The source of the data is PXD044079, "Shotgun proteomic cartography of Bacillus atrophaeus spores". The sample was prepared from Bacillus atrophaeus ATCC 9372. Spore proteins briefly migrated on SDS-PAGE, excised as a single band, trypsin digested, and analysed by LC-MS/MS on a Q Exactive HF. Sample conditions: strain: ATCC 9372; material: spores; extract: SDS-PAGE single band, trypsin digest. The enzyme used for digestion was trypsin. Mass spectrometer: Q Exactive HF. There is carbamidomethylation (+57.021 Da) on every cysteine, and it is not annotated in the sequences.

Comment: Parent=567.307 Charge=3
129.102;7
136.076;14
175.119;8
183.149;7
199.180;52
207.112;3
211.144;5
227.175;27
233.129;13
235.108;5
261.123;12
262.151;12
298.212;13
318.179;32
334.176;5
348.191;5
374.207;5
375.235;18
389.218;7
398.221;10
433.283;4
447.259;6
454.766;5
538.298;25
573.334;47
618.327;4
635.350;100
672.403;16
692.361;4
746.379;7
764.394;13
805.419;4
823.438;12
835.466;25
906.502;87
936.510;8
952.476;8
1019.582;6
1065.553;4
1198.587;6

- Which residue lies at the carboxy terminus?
  R (arginine).

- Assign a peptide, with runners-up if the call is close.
  LPYKYSALEPYISR [99%]

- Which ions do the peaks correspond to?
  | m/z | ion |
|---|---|
| 136.076 | Y immonium |
| 175.119 | y1 |
| 183.149 | a2 |
| 211.144 | b2 |
| 233.129 | internal PY-CO |
| 261.123 | internal PY |
| 262.151 | y2 |
| 318.179 | y5^2+ |
| 374.207 | b3 |
| 375.235 | y3 |
| 389.218 | internal PYK |
| 538.298 | y4 |
| 618.327 | y5-NH3 |
| 635.350 | y5 |
| 746.379 | y6-H2O |
| 764.394 | y6 |
| 805.419 | b7-H2O |
| 823.438 | b7 |
| 936.510 | b8 |
| 1065.553 | b9 |
Likely co-fragmented peptide: IIAYVPLSTR/2 at m/z 566.84, with b2 227.175, b3 298.212, y5 573.334, y6 672.403, y7 835.466, y8 906.502, y9 1019.582